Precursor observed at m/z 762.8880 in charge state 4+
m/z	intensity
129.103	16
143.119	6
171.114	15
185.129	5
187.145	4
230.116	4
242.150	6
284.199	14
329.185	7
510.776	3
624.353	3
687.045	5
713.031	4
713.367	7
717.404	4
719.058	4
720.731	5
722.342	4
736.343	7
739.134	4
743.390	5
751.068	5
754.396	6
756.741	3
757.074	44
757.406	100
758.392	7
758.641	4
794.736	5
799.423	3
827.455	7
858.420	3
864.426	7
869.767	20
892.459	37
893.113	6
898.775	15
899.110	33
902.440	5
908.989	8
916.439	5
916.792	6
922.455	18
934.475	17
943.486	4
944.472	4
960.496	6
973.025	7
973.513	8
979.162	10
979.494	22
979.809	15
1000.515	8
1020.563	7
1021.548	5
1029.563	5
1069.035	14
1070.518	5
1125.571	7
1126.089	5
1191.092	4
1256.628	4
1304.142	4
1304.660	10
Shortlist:
#1 IGLASPEMIHNW[Oxidation]SYGEVKKPETINYR (85%)
#2 IGLASPEM[Oxidation]IHNWSYGEVKKPETINYR (10%)
Mods: oxidation on W12
Formula: C137H210N36O41S
Calculated mass: 3047.5175 Da
Mass error: +1.8 ppm
Explained intensity: 48%
Bond coverage: 14 of 25
Observed mass: 3047.523 Da
Stretches of unproven order: P6-E7, W12-Y14, G15-E16, V17-K18, P20-R26
Peak assignments (top candidate):
| m/z | ion |
|---|---|
| 892.459 | y7 |
| 1020.563 | y8 |
| 510.776 | y8++ |
| 624.353 | y10++ |
| 717.404 | y12++ |
| 943.486 | y15++ |
| 1000.515 | y16++ |
| 1069.035 | y17++ |
| 713.031 | y17+++ |
| 1125.571 | y18++ |
| 1191.092 | y19++ |
| 1304.142 | y21++ |
| 869.767 | y21+++ |
| 898.775 | y22+++ |
| 922.455 | y23+++ |
| 979.162 | y25+++ |
| 171.114 | b2 |
| 284.199 | b3 |
| 799.423 | b8 |
| 934.475 | y15-H2O++ |
| 1070.518 | b19-NH3++ |
| 143.119 | a2 |
| 758.392 | precursor-H2O++++ |
| 758.641 | precursor-NH3++++ |
| 242.150 | int GLA |
| 329.185 | int TIN |
| 713.367 | y17+++ M+1 |
| 899.110 | y22+++ M+1 |
| 979.494 | y25+++ M+1 |

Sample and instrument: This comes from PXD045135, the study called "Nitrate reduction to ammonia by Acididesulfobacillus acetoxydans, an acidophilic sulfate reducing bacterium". The origin of the sample is Acididesulfobacillus acetoxydans. Recorded for this sample: strain: DSM 29876; material: cells; medium: anoxic basal medium with glycerol and yeast extract; time: mid-exponential phase; treatment: sulfate as electron acceptor (20 mM sulfate). The proteins underwent trypsin digestion. Instrument and fragmentation method: Orbitrap Exploris 480, HCD.